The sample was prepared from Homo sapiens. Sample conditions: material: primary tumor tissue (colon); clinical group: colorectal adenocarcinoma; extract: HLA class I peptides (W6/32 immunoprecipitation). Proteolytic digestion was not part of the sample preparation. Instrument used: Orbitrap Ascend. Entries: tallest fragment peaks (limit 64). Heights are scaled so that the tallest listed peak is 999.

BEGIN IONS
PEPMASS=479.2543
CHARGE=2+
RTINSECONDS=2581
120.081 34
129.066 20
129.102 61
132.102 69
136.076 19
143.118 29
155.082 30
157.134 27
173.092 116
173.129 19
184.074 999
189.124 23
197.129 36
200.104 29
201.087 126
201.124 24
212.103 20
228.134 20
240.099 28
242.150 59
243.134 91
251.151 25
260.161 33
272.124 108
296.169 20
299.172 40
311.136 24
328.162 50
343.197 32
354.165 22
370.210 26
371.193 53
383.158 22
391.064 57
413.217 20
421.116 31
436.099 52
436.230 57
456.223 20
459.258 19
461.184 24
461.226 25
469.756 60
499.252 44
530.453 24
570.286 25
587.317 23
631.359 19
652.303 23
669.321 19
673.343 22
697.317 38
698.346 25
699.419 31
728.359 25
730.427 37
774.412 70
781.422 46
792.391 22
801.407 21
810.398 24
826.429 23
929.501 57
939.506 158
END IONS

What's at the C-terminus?
It is leucine or isoleucine (L/I).

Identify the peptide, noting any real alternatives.
AEAVQAQQL - 99%

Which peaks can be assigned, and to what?
m/z 132.102: y1+
m/z 173.092: a2+
m/z 201.087: b2+
m/z 242.150: y2-H2O+
m/z 243.134: y2-NH3+
m/z 260.161: y2+
m/z 272.124: b3+
m/z 299.172: internal AVQ
m/z 328.162: internal QAQ
m/z 343.197: a4+
m/z 370.210: y3-H2O+
m/z 371.193: b4+
m/z 456.223: internal QAQQ
m/z 459.258: y4+
m/z 499.252: b5+
m/z 570.286: b6+
m/z 587.317: y5+
m/z 698.346: b7+

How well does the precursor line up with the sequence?
Since the calculated m/z is 479.2536, the error works out to +1.4 ppm.

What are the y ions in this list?
y1, y2, y4 and y5.

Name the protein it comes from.
Laminin subunit beta-3 (LAMB3, Q13751), residues 1055 to 1063.